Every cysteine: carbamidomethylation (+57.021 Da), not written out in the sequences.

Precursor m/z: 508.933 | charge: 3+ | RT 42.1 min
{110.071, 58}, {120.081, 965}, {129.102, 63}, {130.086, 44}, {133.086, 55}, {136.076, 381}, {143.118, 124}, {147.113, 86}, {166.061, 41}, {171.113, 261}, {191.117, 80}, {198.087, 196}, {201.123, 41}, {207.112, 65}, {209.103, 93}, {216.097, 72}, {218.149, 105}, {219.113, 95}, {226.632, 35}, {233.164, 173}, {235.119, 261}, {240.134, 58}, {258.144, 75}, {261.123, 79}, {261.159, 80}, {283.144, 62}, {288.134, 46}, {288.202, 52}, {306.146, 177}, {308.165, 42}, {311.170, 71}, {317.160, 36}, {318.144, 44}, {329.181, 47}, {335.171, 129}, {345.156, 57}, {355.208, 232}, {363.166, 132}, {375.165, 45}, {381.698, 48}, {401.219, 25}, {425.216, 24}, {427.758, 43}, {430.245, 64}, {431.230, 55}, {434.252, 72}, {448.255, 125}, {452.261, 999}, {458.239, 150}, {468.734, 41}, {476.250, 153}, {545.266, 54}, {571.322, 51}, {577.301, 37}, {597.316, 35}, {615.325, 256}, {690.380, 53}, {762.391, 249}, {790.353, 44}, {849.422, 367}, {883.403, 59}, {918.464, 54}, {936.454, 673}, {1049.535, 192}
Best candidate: LGSAFLSSFYPHAK (almost certain, 99%)
PTMs: none
Monoisotopic mass: 1523.7773 Da
Bonds covered: 12 of 13
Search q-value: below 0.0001
Protein match: Aspartate aminotransferase (NEZAVI_LOCUS2797, A0A9P0E144)
Residues: 136-149
Protein's organism: Nezara viridula
Neutral mass: 1523.777 Da
Order taken from the database: L1-G2
Explained peaks: 452.261 is y4, 120.081 is Imm-F, 936.454 is y8, 136.076 is Imm-Y, 849.422 is y7, 171.113 is b2, 235.119 is int PH, 615.325 is y5, 762.391 is y6, 355.208 is y3, 198.087 is int GSA-18, 1049.535 is y9, 306.146 is int SAF, 233.164 is int FL-28, 476.250 is b5, 458.239 is b5-18, 363.166 is int GSAF, 448.255 is a5, 143.118 is a2, 218.149 is y2, 219.113 is int AF, 209.103 is int HA, 147.113 is y1, 261.159 is int FL, 191.117 is int AF-28, 261.123 is int YP, 258.144 is b3, 216.097 is int GSA, 434.252 is y4-18, 311.170 is b4-18, 129.102 is y1-18, 240.134 is b3-18, 110.071 is Imm-H, 571.322 is b6-18, 381.698 is y6(2+), 329.181 is b4, 288.134 is int SAF-18, 130.086 is y1-17, 308.165 is y5(2+), 201.123 is y2-17, 468.734 is y8(2+), 226.632 is y4(2+), 425.216 is y7(2+)

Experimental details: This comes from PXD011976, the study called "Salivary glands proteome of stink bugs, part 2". Sample organism: Nezara viridula. Salivary gland proteomes of two phytophagous stink bugs, the invasive brown marmorated stink bug and the native southern green stink bug, were characterised by LC-MS/MS to compare salivary protein functions relevant to plant-insect interactions. This part of the dataset holds the southern green stink bug sample. Sample conditions: material: salivary glands; sex and stage: mature female; extract: soluble protein extract, trypsin digest. The protease used was trypsin. For these measurements the instrument was Q Exactive Plus.